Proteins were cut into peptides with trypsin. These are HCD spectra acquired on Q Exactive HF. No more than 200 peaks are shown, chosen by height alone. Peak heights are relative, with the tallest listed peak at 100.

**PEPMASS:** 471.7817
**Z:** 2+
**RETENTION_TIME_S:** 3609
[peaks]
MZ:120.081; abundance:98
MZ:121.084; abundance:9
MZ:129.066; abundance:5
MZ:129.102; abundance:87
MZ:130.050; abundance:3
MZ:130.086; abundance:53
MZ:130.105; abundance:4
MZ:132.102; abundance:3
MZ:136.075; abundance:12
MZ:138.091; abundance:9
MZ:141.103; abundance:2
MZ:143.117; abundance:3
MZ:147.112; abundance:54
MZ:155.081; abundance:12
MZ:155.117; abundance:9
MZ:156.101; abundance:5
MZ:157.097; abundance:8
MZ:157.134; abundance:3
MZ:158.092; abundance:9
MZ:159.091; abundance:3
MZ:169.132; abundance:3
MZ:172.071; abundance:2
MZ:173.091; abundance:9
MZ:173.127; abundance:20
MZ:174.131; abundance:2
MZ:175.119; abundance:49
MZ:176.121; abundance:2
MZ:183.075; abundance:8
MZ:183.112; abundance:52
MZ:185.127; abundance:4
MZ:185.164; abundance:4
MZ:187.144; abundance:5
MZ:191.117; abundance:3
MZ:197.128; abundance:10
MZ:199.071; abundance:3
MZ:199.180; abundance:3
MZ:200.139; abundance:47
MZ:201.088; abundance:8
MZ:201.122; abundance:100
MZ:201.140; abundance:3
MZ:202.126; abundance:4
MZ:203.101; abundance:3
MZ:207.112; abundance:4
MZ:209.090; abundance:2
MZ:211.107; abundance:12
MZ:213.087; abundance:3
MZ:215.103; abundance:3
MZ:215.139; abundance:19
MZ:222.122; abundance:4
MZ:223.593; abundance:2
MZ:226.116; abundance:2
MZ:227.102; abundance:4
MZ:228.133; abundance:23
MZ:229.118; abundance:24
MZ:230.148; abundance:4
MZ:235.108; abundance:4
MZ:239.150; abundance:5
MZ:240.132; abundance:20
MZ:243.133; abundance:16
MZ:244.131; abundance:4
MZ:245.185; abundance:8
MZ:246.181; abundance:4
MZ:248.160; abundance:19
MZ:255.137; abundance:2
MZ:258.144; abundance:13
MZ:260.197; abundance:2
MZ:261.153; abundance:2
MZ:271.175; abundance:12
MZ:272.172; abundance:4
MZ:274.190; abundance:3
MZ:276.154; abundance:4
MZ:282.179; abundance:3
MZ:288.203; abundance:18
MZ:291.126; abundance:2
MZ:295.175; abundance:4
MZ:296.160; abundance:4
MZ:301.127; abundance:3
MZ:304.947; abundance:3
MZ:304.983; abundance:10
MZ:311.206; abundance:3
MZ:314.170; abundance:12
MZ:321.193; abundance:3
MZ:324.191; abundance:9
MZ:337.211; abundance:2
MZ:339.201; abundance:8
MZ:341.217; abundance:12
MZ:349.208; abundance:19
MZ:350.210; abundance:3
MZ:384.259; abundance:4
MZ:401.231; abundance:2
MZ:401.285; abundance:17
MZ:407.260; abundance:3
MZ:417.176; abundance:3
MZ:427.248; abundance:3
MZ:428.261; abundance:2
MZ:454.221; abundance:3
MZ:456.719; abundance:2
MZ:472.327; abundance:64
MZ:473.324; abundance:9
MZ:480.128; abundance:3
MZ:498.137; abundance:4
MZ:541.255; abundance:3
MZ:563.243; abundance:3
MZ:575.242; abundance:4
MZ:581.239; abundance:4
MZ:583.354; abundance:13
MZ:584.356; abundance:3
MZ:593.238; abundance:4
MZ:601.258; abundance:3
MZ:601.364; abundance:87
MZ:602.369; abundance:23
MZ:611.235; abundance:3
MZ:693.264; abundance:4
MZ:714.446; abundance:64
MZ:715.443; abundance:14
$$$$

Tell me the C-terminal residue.
R = arginine.

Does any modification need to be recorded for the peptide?
No, none.

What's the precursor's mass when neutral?
The m/z less the proton mass (1.00728), all multiplied by 2, is 941.549 Da.

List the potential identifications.
EVIEALLR (confidence 0.99)

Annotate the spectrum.
175.119: y1, 288.203: y2, 401.285: y3, 601.364: y5, 714.446: y6, 407.260: y7^2+, 229.118: b2, 158.092: y1-NH3, 271.175: y2-NH3, 384.259: y3-NH3, 583.354: y5-H2O, 349.208: y6-NH3^2+, 211.107: b2-H2O, 324.191: b3-H2O, 201.122: a2, 296.160: IEA-H2O internal, 314.170: IEA internal, 176.121: y1 iso1, 202.126: a2 iso1, 584.356: y5-H2O iso1, 602.369: y5 iso1, 715.443: y6 iso1